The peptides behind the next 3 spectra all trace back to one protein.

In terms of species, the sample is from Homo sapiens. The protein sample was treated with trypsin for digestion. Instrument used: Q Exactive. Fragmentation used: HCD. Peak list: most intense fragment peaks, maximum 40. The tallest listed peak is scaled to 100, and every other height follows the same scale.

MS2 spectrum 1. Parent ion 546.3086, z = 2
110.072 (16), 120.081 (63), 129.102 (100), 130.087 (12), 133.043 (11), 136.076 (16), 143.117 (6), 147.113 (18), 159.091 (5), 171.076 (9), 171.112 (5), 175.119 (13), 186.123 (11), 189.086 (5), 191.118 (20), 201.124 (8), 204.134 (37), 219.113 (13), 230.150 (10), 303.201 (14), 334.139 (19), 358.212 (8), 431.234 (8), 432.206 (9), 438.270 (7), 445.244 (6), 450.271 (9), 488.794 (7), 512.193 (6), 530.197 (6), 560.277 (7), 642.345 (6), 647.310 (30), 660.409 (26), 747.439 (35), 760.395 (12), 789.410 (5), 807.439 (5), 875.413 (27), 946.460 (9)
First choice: N[Deamidated]TKSPLFVGK, very high
What each peak is:
110.072 16 ?
120.081 63 immonium F
129.102 100 y1-H2O
130.087 12 y1-NH3
133.043 11 ?
136.076 16 ?
143.117 6 ?
147.113 18 y1
159.091 5 ?
171.076 9 ?
171.112 5 ?
175.119 13 ?
186.123 11 y2-H2O
189.086 5 a2
191.118 20 ?
201.124 8 ?
204.134 37 y2
219.113 13 ?
230.150 10 ?
303.201 14 y3
334.139 19 ?
358.212 8 PLF internal
431.234 8 ?
432.206 9 b4
438.270 7 y8 2+
445.244 6 SPLF internal
450.271 9 y4
488.794 7 y9 2+
512.193 6 ?
530.197 6 ?
560.277 7 ?
642.345 6 b6
647.310 30 ?
660.409 26 y6
747.439 35 y7
760.395 12 ?
789.410 5 b7
807.439 5 ?
875.413 27 ?
946.460 9 ?

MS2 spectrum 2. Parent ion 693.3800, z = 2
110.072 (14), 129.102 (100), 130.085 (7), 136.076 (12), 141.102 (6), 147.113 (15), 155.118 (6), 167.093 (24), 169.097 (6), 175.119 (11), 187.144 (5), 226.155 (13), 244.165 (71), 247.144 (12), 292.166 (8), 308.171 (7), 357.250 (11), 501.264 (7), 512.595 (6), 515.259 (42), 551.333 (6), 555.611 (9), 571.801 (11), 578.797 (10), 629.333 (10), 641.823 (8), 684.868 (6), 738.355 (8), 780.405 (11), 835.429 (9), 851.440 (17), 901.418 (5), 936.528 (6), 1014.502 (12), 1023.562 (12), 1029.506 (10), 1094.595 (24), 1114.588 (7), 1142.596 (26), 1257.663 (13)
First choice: KYASSANLH[Carbamidomethyl]LPK, high
What each peak is:
110.072 14 immonium H
129.102 100 y1-H2O
130.085 7 y1-NH3
136.076 12 immonium Y
141.102 6 ?
147.113 15 y1
155.118 6 ?
167.093 24 ?
169.097 6 ?
175.119 11 ?
187.144 5 ?
226.155 13 y2-H2O
244.165 71 y2
247.144 12 ?
292.166 8 b2
308.171 7 LH[Carbamidomethyl] internal
357.250 11 y3
501.264 7 ?
512.595 6 ?
515.259 42 b9 2+
551.333 6 y4
555.611 9 ?
571.801 11 b10 2+
578.797 10 ?
629.333 10 y11 2+
641.823 8 ?
684.868 6 prec-NH3 2+
738.355 8 ?
780.405 11 ?
835.429 9 b8
851.440 17 ?
901.418 5 ?
936.528 6 y8
1014.502 12 ?
1023.562 12 y9
1029.506 10 b9
1094.595 24 y10
1114.588 7 ?
1142.596 26 b10
1257.663 13 y11

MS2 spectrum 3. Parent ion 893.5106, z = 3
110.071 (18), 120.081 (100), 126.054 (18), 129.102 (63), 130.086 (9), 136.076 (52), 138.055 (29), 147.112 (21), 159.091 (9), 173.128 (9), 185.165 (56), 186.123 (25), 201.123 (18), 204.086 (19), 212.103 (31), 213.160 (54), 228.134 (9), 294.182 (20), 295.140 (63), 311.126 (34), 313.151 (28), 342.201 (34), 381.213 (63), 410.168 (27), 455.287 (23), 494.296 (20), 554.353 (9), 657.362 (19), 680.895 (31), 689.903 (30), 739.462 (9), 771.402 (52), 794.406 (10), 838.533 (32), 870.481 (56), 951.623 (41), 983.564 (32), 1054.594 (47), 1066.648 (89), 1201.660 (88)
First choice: IVELVK[Carbamidomethyl]VLDPNTVFALVNYISFK, high
What each peak is:
110.071 18 ?
120.081 100 immonium F
126.054 18 ?
129.102 63 y1-H2O
130.086 9 y1-NH3
136.076 52 immonium Y
138.055 29 ?
147.112 21 y1
159.091 9 ?
173.128 9 TV-CO internal
185.165 56 a2
186.123 25 ?
201.123 18 TV internal
204.086 19 ?
212.103 31 PN internal
213.160 54 b2
228.134 9 ?
294.182 20 y2
295.140 63 PNT-H2O internal
311.126 34 ?
313.151 28 PNT internal
342.201 34 b3
381.213 63 y3
410.168 27 ?
455.287 23 b4
494.296 20 y4
554.353 9 b5
657.362 19 y5
680.895 31 b12-H2O 2+
689.903 30 b12 2+
739.462 9 b6
771.402 52 y6
794.406 10 ?
838.533 32 b7
870.481 56 y7
951.623 41 b8
983.564 32 y8
1054.594 47 y9
1066.648 89 b9
1201.660 88 y10

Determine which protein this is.
Alpha-1-antiproteinase (SERPINA1, P34955, Bos taurus).

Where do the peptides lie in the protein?
IVELVKVLDPNTVFALVNYISFK (191-213), KYASSANLHLPK (301-312), NTKSPLFVGK (400-409).

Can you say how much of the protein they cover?
Residue count: 45 covered of 416 total (11%).